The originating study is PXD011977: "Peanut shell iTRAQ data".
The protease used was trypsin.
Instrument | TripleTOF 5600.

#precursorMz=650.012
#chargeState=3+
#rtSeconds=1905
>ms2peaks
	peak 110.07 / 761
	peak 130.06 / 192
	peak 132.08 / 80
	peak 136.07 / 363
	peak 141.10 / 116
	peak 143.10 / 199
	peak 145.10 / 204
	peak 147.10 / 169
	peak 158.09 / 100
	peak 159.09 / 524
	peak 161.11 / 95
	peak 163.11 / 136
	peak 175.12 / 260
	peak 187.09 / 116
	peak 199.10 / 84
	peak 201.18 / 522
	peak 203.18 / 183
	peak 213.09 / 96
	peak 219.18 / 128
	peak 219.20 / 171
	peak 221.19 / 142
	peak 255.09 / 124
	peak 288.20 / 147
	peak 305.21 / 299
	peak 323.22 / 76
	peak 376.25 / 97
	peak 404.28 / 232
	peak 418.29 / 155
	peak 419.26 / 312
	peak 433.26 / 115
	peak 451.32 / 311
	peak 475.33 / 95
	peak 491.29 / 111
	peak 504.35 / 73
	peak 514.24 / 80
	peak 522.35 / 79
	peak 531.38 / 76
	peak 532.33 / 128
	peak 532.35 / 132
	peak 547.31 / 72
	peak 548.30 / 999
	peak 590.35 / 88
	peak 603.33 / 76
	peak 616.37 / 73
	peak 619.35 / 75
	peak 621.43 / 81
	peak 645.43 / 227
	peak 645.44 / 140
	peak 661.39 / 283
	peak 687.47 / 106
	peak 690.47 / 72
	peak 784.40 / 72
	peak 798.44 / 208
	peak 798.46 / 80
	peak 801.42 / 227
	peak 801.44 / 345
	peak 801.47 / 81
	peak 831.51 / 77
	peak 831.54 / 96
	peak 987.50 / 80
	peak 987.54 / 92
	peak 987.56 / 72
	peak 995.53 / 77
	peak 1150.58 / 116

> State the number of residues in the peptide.
Residue count: 12.

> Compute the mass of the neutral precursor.
The m/z less the proton mass (1.00728), all multiplied by 3, is 1947.014 Da.

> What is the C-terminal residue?
Arginine (R).

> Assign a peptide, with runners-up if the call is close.
(itraq8)-QDLHYWPTWELR (very strong)

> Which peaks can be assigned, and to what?
175.12 = y1, 288.20 = y2, 433.26 = b1, 548.30 = b2, 603.33 = y4, 661.39 = b3, 784.40 = y6-NH3, 798.44 = b4, 801.42 = y6, 987.50 = y7, 1150.58 = y8

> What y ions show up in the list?
y1, y2, y4, y6, y7 and y8.

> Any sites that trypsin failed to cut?
There are none.

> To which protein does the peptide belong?
Pro-apoptotic serine protease NMA111 (Ahy_A03g011350, A0A445DQH7), residues 1081 to 1092 (shared; other genes: 1).